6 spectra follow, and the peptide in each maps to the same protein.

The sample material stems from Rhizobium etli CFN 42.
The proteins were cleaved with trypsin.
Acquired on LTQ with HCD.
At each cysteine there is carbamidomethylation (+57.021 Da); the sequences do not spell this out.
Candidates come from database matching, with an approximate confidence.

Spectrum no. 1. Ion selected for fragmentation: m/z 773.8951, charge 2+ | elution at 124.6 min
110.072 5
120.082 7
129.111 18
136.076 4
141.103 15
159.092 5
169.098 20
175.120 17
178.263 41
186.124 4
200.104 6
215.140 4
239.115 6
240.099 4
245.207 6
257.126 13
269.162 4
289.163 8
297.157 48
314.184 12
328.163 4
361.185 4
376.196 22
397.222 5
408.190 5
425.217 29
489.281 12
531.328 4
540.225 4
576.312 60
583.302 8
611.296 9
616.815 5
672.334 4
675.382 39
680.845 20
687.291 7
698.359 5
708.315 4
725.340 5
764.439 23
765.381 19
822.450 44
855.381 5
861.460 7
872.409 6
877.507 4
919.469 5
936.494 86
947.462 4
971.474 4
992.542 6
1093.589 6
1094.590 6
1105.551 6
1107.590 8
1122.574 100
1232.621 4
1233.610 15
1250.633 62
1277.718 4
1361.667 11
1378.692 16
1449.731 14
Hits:
1) PAQQWNFVSLSNR, 99%
Peak assignments: 120.082 [imm(F)]; 141.103 [a2+]; 159.092 [imm(W)]; 169.098 [b2+]; 175.120 [y1+]; 200.104 [int. AQ]; 257.126 [int. QQ]; 269.162 [a3+]; 289.163 [y2+]; 297.157 [b3+]; 328.163 [int. AQQ]; 376.196 [y3+]; 397.222 [a4+]; 408.190 [b4-NH3+]; 425.217 [b4+]; 489.281 [y4+]; 576.312 [y5+]; 583.302 [a5+]; 611.296 [b5+]; 616.815 [y10-H2O++]; 675.382 [y6+]; 680.845 [y11-H2O++]; 708.315 [b6-NH3+]; 725.340 [b6+]; 765.381 [precursor-NH3++]; 822.450 [y7+]; 855.381 [b7-NH3+]; 872.409 [b7+]; 919.469 [y8-NH3+]; 936.494 [y8+]; 971.474 [b8+]; 1105.551 [y9-NH3+]; 1122.574 [y9+]; 1232.621 [y10-H2O+]; 1233.610 [y10-NH3+]; 1250.633 [y10+]; 1361.667 [y11-NH3+]; 1378.692 [y11+]; 1449.731 [y12+]

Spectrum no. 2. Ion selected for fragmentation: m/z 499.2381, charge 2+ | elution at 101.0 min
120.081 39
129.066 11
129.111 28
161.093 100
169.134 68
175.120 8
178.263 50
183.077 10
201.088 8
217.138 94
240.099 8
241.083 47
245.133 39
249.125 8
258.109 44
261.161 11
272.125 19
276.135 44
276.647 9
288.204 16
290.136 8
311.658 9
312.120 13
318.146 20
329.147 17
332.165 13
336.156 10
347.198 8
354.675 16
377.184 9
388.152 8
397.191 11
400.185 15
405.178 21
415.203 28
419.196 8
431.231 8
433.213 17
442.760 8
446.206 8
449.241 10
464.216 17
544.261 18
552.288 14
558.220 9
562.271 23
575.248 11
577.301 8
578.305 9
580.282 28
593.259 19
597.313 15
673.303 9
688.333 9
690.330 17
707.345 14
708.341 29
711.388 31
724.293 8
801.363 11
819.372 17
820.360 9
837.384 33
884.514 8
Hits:
1) LMSTFQEAA, 99%
Peak assignments: 120.081 [imm(F)]; 161.093 [y2+]; 183.077 [int. EA-H2O]; 201.088 [int. EA]; 217.138 [a2+]; 240.099 [int. QE-H2O]; 245.133 [b2+]; 249.125 [int. TF]; 258.109 [int. QE]; 272.125 [y3-H2O+]; 276.135 [int. FQ]; 290.136 [y3+]; 318.146 [int. STF-H2O]; 329.147 [int. QEA]; 332.165 [b3+]; 336.156 [int. STF]; 377.184 [int. TFQ]; 400.185 [y4-H2O+]; 405.178 [int. FQE]; 415.203 [b4-H2O+]; 433.213 [b4+]; 464.216 [int. STFQ]; 552.288 [a5+]; 562.271 [b5-H2O+]; 580.282 [b5+]; 690.330 [b6-H2O+]; 708.341 [b6+]; 819.372 [b7-H2O+]; 820.360 [b7-NH3+]; 837.384 [b7+]

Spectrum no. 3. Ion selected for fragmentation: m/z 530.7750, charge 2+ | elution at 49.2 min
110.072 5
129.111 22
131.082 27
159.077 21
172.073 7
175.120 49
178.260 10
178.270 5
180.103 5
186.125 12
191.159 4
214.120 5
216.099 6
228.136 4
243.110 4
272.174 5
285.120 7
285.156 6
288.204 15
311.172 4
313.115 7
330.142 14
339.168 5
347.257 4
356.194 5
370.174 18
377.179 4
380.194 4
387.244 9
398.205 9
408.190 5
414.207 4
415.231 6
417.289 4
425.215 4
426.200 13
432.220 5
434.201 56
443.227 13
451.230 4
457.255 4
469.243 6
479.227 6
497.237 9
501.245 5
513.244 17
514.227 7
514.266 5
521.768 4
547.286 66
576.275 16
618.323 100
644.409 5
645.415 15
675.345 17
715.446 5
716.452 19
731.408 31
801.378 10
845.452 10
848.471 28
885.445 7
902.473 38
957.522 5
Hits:
1) SAGNLAIGSDR, 99%
Peak assignments: 131.082 [a2+]; 159.077 [b2+]; 172.073 [int. GN]; 175.120 [y1+]; 216.099 [b3+]; 228.136 [int. NL]; 243.110 [int. AGN]; 285.156 [int. GNL]; 313.115 [b4-NH3+]; 330.142 [b4+]; 356.194 [int. AGNL]; 377.179 [y3+]; 415.231 [a5+]; 425.215 [b5-H2O+]; 426.200 [b5-NH3+]; 434.201 [y4+]; 443.227 [b5+]; 497.237 [b6-NH3+]; 514.266 [b6+]; 521.768 [precursor-H2O++]; 547.286 [y5+]; 618.323 [y6+]; 731.408 [y7+]; 845.452 [y8+]; 885.445 [y9-NH3+]; 902.473 [y9+]

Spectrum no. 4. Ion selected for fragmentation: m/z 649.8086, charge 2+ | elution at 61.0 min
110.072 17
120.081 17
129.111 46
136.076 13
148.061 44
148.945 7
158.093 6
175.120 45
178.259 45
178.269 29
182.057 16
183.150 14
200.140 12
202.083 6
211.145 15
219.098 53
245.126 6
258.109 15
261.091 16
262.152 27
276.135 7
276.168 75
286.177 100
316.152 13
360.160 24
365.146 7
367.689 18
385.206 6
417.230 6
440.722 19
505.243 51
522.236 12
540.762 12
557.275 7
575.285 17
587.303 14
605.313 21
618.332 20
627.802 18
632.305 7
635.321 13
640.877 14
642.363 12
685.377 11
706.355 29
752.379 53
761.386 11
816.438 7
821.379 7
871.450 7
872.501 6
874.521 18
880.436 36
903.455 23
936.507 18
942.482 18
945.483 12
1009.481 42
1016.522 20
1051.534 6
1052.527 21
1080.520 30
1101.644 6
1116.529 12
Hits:
1) RLM[Oxidation]STFQEAAE, 99%
Peak assignments: 120.081 [imm(F)]; 148.061 [y1+]; 219.098 [y2+]; 367.689 [b6-H2O++]; 417.230 [b3+]; 440.722 [b7++]; 505.243 [b8++]; 540.762 [b9++]; 587.303 [b5-H2O+]; 605.313 [b5+]; 752.379 [b6+]; 816.438 [b7-CH4SO+]; 880.436 [b7+]; 945.483 [b8-CH4SO+]; 1009.481 [b8+]; 1016.522 [b9-CH4SO+]; 1052.527 [a9+]; 1080.520 [b9+]

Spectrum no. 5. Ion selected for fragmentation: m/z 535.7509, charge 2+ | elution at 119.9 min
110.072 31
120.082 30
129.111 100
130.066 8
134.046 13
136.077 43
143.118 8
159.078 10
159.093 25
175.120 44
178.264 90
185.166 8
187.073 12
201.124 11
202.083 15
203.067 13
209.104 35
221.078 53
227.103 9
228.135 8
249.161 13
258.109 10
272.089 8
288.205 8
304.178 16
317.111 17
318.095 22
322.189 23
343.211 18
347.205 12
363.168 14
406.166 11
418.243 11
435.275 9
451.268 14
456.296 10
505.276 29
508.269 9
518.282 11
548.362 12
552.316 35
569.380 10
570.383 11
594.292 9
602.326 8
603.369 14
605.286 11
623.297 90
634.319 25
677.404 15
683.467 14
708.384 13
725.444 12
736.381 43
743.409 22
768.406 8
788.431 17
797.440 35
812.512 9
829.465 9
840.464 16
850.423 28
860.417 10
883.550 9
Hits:
1) HALWDLNSD, 99%
Peak assignments: 110.072 [imm(H)]; 134.046 [y1+]; 159.093 [imm(W)]; 203.067 [y2-H2O+]; 209.104 [b2+]; 221.078 [y2+]; 304.178 [b3-H2O+]; 317.111 [y3-H2O+]; 318.095 [y3-NH3+]; 322.189 [b3+]; 508.269 [b4+]; 605.286 [b5-H2O+]; 623.297 [b5+]; 708.384 [a6+]; 736.381 [b6+]; 850.423 [b7+]

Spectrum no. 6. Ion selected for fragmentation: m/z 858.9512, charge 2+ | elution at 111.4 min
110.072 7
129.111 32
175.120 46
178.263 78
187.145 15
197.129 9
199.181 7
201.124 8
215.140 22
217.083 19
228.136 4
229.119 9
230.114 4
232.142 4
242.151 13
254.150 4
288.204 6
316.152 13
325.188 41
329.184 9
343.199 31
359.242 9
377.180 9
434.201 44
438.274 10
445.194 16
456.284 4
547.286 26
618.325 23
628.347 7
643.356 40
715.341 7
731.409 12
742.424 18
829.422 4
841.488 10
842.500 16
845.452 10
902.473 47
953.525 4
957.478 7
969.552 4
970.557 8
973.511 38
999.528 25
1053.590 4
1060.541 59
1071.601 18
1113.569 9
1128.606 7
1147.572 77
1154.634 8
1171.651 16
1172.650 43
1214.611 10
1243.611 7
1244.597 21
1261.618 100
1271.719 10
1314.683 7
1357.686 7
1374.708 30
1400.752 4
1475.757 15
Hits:
1) GAITLNSSAGNLAIGSDR, 99%
Peak assignments: 175.120 [y1+]; 187.145 [int. IT-CO]; 197.129 [int. IT-H2O]; 215.140 [int. IT]; 228.136 [int. LN]; 242.151 [b3+]; 325.188 [b4-H2O+]; 329.184 [int. TLN]; 343.199 [b4+]; 377.180 [y3+]; 434.201 [y4+]; 438.274 [b5-H2O+]; 456.284 [b5+]; 547.286 [y5+]; 618.325 [y6+]; 731.409 [y7+]; 845.452 [y8+]; 902.473 [y9+]; 973.511 [y10+]; 1060.541 [y11+]; 1147.572 [y12+]; 1243.611 [y13-H2O+]; 1244.597 [y13-NH3+]; 1261.618 [y13+]; 1357.686 [y14-NH3+]; 1374.708 [y14+]; 1475.757 [y15+]

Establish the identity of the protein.
Hypothetical conserved protein (RHE_PA00136, Q2K2M2).

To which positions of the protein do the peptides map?
HALWDLNSD (39-47), GAITLNSSAGNLAIGSDR (49-66), SAGNLAIGSDR (56-66), PAQQWNFVSLSNR (128-140), RLMSTFQEAAE (140-150), LMSTFQEAA (141-149).

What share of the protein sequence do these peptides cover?
33%, that is 50 of 150 residues.